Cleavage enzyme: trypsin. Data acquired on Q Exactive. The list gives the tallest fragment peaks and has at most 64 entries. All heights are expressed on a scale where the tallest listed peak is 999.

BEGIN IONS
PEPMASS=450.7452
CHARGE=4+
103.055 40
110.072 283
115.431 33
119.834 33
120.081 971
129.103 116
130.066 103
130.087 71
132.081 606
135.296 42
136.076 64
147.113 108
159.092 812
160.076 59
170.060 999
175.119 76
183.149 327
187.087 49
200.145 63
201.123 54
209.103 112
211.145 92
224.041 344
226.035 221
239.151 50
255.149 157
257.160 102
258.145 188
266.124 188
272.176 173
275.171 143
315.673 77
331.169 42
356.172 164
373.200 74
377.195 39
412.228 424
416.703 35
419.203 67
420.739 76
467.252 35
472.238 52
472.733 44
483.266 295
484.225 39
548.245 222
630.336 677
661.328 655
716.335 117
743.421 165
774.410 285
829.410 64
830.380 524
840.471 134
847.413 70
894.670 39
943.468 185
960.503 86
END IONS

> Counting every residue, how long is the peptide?
Number of residues: 14.

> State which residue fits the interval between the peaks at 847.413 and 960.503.
The observed gap, 113.090, agrees with the residue mass of leucine or isoleucine (L/I), 113.084.

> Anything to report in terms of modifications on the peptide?
No modification to report.

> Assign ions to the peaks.
120.081: imm F
159.092: imm W
630.336: y5
830.380: b6-NH3
412.228: y3
183.149: int(IP-CO)
483.266: y4
110.072: imm H
548.245: int(ERFD)
266.124: int(HQ)
258.145: y2-NH3
943.468: b7-NH3
272.176: a2
743.421: y6
356.172: int(FAH)
275.171: y2
840.471: y7
129.103: y1-H2O
209.103: int(AH)
147.113: y1
257.160: y2-H2O
211.145: int(IP)
960.503: b7
315.673: y5 2+
420.739: y7 2+
130.087: y1-NH3
847.413: b6
419.203: int(RFD)
829.410: b6-H2O
472.238: b7-NH3 2+

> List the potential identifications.
WLERFDIPIFAHQK
Est. probability: 99%

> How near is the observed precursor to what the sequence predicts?
Expected m/z 450.7452; deviation -0.1 ppm.